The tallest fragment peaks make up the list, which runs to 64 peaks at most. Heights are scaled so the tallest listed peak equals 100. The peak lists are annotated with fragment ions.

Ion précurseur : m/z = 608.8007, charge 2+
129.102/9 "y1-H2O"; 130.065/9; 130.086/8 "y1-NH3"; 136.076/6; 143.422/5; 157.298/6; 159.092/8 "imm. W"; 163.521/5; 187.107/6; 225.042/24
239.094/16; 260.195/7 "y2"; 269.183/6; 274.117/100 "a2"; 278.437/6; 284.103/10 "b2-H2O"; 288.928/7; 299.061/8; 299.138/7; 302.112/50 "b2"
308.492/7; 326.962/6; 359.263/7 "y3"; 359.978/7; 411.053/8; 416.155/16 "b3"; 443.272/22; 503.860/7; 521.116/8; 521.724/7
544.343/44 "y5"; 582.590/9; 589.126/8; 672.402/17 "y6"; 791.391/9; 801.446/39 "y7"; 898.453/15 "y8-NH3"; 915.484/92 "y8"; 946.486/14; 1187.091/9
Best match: DWNEQGQVLK [0.99]
Chemical formula: C53H81N15O18
Monoisotopic mass: 1215.5884 Da
Matched intensity: 65%
Bonds covered: 6 of 9
Stretches of unproven order: D1-W2, G6-Q7, L9-K10

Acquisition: Sample from Arabidopsis thaliana. Soluble leaf proteins immunoprecipitated with anti-YFP µMACS beads; TCA precipitation, microwave trypsin digestion, optional Phoenix cleanup; nanoAcquity C18 90-min gradient, Q Exactive DDA top12 HCD; MaxQuant. Digest: trypsin. The spectra were recorded on Q Exactive. The software merged each recognised isotope cluster into one peak at charge 1.